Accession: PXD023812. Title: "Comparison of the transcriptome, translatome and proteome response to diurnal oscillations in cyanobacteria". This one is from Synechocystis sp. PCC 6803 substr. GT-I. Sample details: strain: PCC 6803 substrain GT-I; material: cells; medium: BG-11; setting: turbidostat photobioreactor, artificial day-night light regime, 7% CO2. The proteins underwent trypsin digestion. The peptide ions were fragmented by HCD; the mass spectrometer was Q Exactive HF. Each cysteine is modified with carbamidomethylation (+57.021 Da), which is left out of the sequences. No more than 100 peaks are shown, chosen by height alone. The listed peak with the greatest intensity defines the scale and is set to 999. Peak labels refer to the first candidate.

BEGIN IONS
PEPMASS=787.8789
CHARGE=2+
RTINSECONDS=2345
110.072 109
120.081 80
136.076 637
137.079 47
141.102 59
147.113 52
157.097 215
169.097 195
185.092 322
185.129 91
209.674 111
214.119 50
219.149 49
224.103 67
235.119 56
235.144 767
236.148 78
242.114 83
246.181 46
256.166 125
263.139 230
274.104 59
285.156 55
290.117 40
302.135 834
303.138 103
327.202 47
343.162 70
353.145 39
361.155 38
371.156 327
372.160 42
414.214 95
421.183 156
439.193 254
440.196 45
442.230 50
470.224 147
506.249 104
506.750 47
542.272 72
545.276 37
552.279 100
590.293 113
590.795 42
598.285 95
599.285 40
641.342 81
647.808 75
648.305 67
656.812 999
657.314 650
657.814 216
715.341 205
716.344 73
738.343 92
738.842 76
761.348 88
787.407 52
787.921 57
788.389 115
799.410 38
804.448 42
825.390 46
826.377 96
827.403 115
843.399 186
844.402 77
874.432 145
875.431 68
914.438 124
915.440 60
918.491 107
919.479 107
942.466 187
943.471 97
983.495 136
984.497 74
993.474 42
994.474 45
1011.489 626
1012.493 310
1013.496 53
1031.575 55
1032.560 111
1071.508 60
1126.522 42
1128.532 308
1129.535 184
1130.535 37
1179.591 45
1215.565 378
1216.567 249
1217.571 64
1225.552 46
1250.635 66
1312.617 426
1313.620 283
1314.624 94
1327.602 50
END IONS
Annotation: 302.135 = y3+, 439.193 = y4+, 552.279 = y5+, 715.341 = y6+, 843.399 = y7+, 942.466 = y8+, 1071.508 = y9+, 1128.532 = y10+, 1215.565 = y11+, 1312.617 = y12+, 656.812 = y12++, 738.343 = y13++, 263.139 = b2+, 421.183 = y4-H2O+, 825.390 = y7-H2O+, 826.377 = y7-NH3+, 647.808 = y12-H2O++, 235.144 = a2+, 141.102 = int(PA-CO), 157.097 = int(PS-CO), 169.097 = int(PA), 185.092 = int(PS), 224.103 = int(PSG-H2O), 235.119 = int(HP), 242.114 = int(PSG), 274.104 = int(SGE), 371.156 = int(PSGE), 414.214 = int(YLH), 470.224 = int(PSGEV), 542.272 = int(QYLH), 598.285 = int(PSGEVQ), 110.072 = imm H, 136.076 = imm Y, 137.079 = imm Y M+1, 236.148 = a2+ M+1, 303.138 = y3+ M+1, 372.160 = int(PSGE) M+1, 440.196 = y4+ M+1, 599.285 = int(PSGEVQ) M+1, 648.305 = y12-H2O++ M+1, 657.314 = y12++ M+1, 657.814 = y12++ M+2, 716.344 = y6+ M+1, 738.842 = y13++ M+1, 844.402 = y7+ M+1, 943.471 = y8+ M+1, 1129.535 = y10+ M+1, 1130.535 = y10+ M+2, 1216.567 = y11+ M+1, 1217.571 = y11+ M+2, 1313.620 = y12+ M+1, 1314.624 = y12+ M+2
Candidate: VYPSGEVQYLHPAD
ID confidence: 99%
Chemical formula: C72H103N17O23 | Explained intensity: 71% | Cleavages seen: 11 of 13 | Protein match: Photosystem I reaction center subunit II (psaD, P19569) | Organism: Synechocystis sp. | Neutral mass: 1573.743 Da | Order not fixed by the main ion series: P12-D14